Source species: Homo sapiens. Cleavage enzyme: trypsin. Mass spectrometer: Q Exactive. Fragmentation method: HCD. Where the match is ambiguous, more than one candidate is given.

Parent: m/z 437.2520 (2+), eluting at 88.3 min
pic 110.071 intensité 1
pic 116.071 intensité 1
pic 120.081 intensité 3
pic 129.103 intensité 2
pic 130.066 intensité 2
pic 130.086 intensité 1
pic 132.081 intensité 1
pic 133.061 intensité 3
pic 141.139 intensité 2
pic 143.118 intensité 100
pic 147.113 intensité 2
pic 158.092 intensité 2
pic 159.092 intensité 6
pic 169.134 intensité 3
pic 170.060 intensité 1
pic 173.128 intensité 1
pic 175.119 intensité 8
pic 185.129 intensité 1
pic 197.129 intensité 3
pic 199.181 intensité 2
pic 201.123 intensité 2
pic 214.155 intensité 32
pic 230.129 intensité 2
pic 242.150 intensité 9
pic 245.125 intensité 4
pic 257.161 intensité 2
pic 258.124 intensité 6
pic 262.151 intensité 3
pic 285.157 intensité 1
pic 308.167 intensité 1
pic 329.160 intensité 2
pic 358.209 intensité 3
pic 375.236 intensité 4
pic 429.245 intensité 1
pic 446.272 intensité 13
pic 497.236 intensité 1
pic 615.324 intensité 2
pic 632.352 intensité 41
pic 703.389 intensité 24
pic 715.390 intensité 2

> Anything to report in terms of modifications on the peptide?
Yes, this peptide has carbamidomethylation on the N-terminus.

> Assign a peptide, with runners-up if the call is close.
1) [Carbamidomethyl]-IAWALSR (confidence 0.90)

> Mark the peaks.
175.119: y1
262.151: y2
375.236: y3
446.272: y4
632.352: y5
703.389: y6
242.150: b2
158.092: y1-17
245.125: y2-17
358.209: y3-17
429.245: y4-17
615.324: y5-17
308.167: y5-17(2+)
143.118: a1
214.155: a2
173.128: internal LS-28
185.129: internal AL
201.123: internal LS
230.129: internal AW-28
258.124: internal AW
329.160: internal AWA
159.092: imm. W

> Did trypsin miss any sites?
Zero.

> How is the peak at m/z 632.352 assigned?
m/z 632.352 = y5; the last 5 residues (WALSR), charge 1+.

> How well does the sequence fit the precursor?
From the calculated m/z, 437.2507, an error of +3.0 ppm follows.

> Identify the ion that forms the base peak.
The peak at m/z 143.118 is assigned to a1, which represents the first residue (I), charge 1+, minus CO.